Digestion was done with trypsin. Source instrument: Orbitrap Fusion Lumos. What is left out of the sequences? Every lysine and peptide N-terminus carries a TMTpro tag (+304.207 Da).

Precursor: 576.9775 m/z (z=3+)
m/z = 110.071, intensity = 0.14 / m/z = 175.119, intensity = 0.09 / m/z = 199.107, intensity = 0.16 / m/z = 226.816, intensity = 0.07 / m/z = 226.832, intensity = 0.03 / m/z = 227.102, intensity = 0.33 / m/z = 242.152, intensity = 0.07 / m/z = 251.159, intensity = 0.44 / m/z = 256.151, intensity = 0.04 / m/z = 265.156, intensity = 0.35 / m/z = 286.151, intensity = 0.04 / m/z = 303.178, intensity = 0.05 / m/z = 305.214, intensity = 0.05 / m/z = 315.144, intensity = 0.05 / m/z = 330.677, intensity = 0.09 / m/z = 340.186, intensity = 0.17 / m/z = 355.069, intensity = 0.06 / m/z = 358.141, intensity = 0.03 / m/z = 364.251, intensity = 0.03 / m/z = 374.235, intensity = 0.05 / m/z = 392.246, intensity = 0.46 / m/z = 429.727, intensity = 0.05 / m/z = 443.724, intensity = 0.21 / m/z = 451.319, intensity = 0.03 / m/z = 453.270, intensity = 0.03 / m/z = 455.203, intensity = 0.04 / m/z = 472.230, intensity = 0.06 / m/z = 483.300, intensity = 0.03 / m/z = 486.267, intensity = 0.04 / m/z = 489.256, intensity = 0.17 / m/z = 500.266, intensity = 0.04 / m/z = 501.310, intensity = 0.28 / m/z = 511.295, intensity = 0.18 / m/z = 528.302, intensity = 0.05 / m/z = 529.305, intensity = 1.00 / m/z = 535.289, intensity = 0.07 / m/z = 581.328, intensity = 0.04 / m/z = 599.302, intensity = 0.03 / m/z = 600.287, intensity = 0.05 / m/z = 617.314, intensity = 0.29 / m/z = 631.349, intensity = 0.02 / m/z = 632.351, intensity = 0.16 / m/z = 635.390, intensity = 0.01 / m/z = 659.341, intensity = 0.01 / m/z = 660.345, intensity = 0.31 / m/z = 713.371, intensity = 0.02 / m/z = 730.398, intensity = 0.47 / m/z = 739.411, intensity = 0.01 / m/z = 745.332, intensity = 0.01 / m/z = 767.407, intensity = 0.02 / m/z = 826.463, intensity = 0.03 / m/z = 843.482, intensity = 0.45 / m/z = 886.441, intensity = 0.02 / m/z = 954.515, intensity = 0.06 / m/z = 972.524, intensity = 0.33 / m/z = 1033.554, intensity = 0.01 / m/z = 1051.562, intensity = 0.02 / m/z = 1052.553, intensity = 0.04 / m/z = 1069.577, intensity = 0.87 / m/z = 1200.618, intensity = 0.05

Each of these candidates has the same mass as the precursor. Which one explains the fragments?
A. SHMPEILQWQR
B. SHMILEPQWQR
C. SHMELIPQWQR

It's A: SHMPEILQWQR.

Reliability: very strong, 99%
Peak labels: {"b2": 529.305, "y8": 1069.577, "y5": 730.398, "b1": 392.246, "y6": 843.482, "b2²⁺": 265.156, "y7": 972.524, "int(PE)": 227.102, "b3": 660.345, "y4": 617.314, "a2": 501.310, "b5²⁺": 443.724, "b2-H2O": 511.295, "int(PEI)": 340.186, "y3": 489.256, "int(PE-CO)": 199.107, "a3": 632.351, "immonium H": 110.071, "y1": 175.119, "b3²⁺": 330.677, "int(LQ)": 242.152, "y8²⁺": 535.289, "y3-NH3": 472.230, "y7-H2O": 954.515, "y4-NH3": 600.287, "y2": 303.178, "whole tag": 305.214, "int(QW)": 315.144, "y9": 1200.618, "b6²⁺": 500.266, "y2-NH3": 286.151, "y8-NH3": 1052.553, "b2-H2O²⁺": 256.151, "int(PEILQ)": 581.328, "a1": 364.251, "y4-H2O": 599.302, "int(MPE)": 358.141, "int(PEIL)": 453.270, "y6-NH3": 826.463, "y5-NH3": 713.371, "int(PEILQW)": 767.407, "b5": 886.441, "y8-H2O": 1051.562}